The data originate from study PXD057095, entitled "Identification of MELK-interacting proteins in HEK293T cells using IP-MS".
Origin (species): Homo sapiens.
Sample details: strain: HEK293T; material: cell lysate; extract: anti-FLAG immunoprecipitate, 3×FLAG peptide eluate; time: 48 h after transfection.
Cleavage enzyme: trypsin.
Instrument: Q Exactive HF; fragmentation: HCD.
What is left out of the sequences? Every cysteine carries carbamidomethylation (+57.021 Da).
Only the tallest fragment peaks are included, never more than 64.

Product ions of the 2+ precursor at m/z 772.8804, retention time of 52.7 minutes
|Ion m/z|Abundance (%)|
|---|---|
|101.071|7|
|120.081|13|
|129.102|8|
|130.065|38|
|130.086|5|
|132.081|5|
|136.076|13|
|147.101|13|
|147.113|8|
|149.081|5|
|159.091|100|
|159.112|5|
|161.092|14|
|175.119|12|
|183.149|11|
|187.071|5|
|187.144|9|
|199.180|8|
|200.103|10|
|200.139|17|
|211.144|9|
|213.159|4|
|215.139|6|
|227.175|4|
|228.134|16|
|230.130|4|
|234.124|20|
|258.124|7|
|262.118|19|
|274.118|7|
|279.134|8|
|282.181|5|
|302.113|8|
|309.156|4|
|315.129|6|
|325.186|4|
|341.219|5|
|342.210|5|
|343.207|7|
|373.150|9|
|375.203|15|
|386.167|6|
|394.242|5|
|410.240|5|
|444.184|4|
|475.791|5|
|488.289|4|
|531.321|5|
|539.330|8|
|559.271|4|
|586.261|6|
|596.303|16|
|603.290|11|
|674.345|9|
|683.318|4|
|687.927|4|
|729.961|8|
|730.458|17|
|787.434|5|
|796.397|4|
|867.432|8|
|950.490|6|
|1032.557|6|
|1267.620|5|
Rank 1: NFINNPLAQADWAA, probability 70%
Assignments: {"161.09": "y2 +AA", "262.12": "b2 +NF", "375.20": "b3 +I", "603.29": "b5 +NN", "444.18": "y4-H2O", "586.26": "b5-NH3", "683.32": "b6-NH3", "796.40": "b7-NH3", "867.43": "b8-NH3", "234.12": "a2", "282.18": "int. PLA", "315.13": "int. QAD", "325.19": "int. NPL", "373.15": "int. ADW", "386.17": "int. AQAD", "410.24": "int. PLAQ", "596.30": "int. PLAQAD", "101.07": "immonium Q", "120.08": "immonium F", "159.09": "immonium W"}